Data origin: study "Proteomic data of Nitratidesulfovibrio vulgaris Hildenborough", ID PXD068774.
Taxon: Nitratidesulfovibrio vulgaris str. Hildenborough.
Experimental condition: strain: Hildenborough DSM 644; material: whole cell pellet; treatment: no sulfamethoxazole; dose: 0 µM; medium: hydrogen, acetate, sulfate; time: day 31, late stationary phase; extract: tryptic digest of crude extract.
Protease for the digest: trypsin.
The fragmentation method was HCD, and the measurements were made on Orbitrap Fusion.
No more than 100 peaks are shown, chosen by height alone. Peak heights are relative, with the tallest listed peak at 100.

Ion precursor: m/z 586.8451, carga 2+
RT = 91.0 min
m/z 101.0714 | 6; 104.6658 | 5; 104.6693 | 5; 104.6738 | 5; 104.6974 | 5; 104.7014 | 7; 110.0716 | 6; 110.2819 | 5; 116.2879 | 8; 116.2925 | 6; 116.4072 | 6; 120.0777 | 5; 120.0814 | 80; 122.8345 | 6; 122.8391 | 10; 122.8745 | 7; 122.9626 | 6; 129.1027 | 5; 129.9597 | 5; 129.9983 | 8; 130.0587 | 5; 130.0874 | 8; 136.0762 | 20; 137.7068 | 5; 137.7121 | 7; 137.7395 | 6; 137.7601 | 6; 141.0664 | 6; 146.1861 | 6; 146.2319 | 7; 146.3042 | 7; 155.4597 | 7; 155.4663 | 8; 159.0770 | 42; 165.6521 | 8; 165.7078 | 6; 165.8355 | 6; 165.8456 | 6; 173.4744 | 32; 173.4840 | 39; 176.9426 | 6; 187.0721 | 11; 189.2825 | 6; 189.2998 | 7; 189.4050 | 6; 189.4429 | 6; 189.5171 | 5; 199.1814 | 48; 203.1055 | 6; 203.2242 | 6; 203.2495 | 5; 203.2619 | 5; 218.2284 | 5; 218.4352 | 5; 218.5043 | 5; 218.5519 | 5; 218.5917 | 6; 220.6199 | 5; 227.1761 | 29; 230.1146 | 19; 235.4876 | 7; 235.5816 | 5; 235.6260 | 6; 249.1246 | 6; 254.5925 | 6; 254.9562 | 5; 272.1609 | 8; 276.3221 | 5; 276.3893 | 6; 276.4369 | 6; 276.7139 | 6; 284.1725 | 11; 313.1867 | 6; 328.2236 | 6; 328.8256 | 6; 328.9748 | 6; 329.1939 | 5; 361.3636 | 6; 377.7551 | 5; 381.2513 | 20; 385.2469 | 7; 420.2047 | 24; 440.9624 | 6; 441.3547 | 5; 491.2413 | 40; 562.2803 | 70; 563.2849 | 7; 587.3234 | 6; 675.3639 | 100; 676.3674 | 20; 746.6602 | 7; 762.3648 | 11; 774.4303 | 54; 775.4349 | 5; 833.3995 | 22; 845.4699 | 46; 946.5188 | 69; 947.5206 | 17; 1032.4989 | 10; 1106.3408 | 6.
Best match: LLTAVLAAGMGR
Assignment confidence: 0.99
Mods: none
Elemental formula: C51H93N15O14S
Calculated mass: 1171.6747 Da
Cleavages seen: 7 of 11
Source protein: 3-phosphoshikimate 1-carboxyvinyltransferase (aroA, Q72EV5)
Residues: 92-103
Neutral mass: 1171.676 Da
What each peak is: 199.1814: a2, 227.1761: b2, 272.1609: internal TAV, 313.1867: internal LAAG, 328.2236: b3, 381.2513: b4-H2O, 385.2469: internal LTAV, 420.2047: y4, 491.2413: y5, 562.2803: y6, 563.2849: y6 isotope, 675.3639: y7, 676.3674: y7 isotope, 774.4303: y8, 775.4349: y8 isotope, 845.4699: y9, 946.5188: y10, 947.5206: y10 isotope